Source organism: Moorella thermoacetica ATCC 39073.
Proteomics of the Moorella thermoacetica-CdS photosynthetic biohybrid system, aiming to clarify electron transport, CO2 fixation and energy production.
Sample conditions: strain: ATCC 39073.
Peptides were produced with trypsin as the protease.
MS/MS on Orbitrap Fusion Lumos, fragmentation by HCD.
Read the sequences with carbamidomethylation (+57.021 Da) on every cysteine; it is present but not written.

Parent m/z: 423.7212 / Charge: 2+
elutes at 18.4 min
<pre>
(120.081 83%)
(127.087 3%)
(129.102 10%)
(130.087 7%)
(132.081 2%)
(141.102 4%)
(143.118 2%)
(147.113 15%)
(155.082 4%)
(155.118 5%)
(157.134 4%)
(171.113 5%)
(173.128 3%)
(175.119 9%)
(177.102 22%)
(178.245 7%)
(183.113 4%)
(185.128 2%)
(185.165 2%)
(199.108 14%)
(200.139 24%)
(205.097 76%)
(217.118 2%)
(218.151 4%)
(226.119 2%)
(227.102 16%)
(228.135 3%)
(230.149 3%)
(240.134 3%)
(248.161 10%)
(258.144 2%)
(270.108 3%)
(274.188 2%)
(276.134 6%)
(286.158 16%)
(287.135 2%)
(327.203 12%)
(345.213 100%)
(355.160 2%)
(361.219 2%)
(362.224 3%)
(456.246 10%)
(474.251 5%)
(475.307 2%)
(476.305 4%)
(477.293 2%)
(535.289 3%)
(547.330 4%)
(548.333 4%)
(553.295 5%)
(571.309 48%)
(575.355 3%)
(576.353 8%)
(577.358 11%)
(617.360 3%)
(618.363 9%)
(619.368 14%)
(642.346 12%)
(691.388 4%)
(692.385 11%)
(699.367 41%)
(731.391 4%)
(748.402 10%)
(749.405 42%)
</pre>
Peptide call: FGAPEPTK - 99%
Chemical formula: C39H59N9O12; Calculated mass: 845.4283 Da; Error: -0.6 ppm; Measured neutral mass: 845.428 Da; Residues the ladder does not order: none
Matched peaks:
imm F 120.081
y1-H2O 129.102
y1-NH3 130.087
y1 147.113
internal PT-CO 171.113
a2 177.102
internal PT 199.108
b2 205.097
internal GAP 226.119
internal PE 227.102
y2-H2O 230.149
y2 248.161
b3 276.134
y5^2 286.158
y3-H2O 327.203
y3 345.213
internal GAPE 355.160
y4-H2O 456.246
y4 474.251
y5-H2O 553.295
y5 571.309
y6 642.346
y7 699.367